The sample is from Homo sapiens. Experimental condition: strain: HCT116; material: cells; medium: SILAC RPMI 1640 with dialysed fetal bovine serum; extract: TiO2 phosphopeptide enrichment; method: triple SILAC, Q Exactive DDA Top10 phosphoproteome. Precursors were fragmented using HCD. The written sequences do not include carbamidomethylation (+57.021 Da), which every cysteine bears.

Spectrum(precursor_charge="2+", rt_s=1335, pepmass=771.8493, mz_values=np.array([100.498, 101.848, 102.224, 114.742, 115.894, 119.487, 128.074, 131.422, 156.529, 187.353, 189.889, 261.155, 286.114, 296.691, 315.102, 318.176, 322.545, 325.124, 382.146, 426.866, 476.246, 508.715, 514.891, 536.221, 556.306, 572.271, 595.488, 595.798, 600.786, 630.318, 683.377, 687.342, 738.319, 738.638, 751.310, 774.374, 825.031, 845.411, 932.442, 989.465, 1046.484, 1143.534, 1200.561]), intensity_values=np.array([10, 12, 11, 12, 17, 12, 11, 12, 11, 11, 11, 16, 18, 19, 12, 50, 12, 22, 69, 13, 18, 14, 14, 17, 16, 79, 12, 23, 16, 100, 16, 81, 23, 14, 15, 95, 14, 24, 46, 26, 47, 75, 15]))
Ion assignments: 261.16 is y3 +GGK; 318.18 is y4 +G; 476.25 is y6 +GT; 630.32 is y8 +PG; 687.34 is y9 +G; 774.37 is y10 +S; 845.41 is y11 +A; 932.44 is y12 +S; 989.47 is y13 +G; 1046.48 is y14 +G; 1143.53 is y15 +P; 572.27 is y15^2+; 1200.56 is y16 +G; 600.79 is y16^2+; 286.11 is b5; 325.12 is b6-H2O; 382.15 is b7-H2O; 536.22 is b9-H2O; 751.31 is b12-H2O
Putative peptide: GGGGGGGPGGSASGPGGTGGGK (confident, 99%)
Modified residues: none; Elemental formula: C59H95N23O26; Calculated monoisotopic mass: 1541.6819 Da; Precursor mass error: +1.4 ppm; Bonds covered: 13 of 21